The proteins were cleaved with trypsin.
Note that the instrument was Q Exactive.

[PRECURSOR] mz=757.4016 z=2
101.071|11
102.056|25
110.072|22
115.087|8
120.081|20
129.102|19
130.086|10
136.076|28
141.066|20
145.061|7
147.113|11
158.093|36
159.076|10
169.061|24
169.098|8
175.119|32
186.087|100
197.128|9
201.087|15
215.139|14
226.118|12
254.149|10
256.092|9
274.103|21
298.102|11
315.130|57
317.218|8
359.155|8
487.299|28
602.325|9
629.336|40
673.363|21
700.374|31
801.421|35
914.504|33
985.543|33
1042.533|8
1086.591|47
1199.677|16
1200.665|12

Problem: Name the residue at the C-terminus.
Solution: It is arginine (R).

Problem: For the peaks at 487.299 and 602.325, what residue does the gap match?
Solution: Spacing 115.026 -> aspartate (D), residue mass 115.027.

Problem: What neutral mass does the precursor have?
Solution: 1512.789 Da, where the mass equals 2 times (m/z − 1.00728).

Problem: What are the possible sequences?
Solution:
- NAELTALQADQALR - 99%

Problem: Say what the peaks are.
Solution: [(186.087, "b2"), (315.130, "b3"), (1086.591, "y10"), (158.093, "a2"), (801.421, "y7"), (914.504, "y8"), (985.543, "y9"), (175.119, "y1"), (700.374, "y13(2+)"), (487.299, "y4"), (102.056, "imm E"), (169.061, "b2-NH3"), (673.363, "y6"), (1199.677, "y11"), (201.087, "internal AE"), (215.139, "internal LT"), (298.102, "b3-NH3"), (101.071, "imm Q"), (197.128, "internal LT-H2O"), (602.325, "y5")]

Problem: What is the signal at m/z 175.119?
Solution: For m/z 175.119, the assignment is y1: the last residue (R), charge 1+.